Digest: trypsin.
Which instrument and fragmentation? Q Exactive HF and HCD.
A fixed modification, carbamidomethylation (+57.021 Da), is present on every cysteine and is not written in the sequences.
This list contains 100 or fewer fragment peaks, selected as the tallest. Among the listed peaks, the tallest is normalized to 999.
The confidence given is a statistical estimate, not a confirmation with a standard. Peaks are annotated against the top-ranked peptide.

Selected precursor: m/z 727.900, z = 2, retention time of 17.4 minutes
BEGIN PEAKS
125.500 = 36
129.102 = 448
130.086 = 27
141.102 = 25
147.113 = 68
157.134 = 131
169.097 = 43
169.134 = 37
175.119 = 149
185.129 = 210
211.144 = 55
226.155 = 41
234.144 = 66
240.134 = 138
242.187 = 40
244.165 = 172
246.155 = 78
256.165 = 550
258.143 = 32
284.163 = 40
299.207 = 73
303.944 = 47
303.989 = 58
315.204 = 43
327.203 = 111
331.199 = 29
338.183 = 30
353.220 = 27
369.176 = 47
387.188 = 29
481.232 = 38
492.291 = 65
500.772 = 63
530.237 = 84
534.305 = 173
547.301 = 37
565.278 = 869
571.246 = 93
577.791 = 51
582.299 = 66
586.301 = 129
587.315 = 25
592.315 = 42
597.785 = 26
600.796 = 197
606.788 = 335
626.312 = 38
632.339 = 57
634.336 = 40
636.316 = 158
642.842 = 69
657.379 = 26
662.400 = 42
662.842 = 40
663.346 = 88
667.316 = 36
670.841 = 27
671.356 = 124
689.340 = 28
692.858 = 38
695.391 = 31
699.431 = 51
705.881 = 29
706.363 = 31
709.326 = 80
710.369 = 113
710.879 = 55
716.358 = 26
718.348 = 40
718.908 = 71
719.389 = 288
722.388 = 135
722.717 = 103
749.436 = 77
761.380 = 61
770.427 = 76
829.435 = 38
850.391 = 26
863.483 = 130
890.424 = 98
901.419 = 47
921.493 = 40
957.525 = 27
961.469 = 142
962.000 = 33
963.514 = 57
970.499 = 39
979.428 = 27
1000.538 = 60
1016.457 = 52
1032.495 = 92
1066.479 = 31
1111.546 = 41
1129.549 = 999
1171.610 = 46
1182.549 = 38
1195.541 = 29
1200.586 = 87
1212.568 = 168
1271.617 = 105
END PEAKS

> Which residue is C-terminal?
Arginine, written R.

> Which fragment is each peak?
175.119 y1 +R, 338.183 y2 +Y, 534.305 y4 +PV, 662.400 y5 +K, 749.436 y6 +S, 863.483 y7 +N, 1000.538 y8 +H, 500.772 y8²⁺, 1171.610 y10 +GN, 586.301 y10²⁺, 642.842 y11²⁺ +I, 671.356 y12²⁺ +G, 592.315 b6, 706.363 b7 +N, 921.493 b9 +SK, 577.791 y10-NH3²⁺, 634.336 y11-NH3²⁺, 662.842 y12-NH3²⁺, 689.340 b7-NH3, 632.339 b12-NH3²⁺, 719.389 prec-NH3²⁺

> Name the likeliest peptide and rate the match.
IGIGNHNSKPVYR
Posterior probability: 0.99
Probably mixed in: ALAAPAAEEKEEAR/2 at m/z 728.38, with 185.129 b2, 246.155 y2, 256.165 b3, 327.203 b4, 761.380 y6, 890.424 y7, 1032.495 y9, 1129.549 y10, 1200.586 y11, 1271.617 y12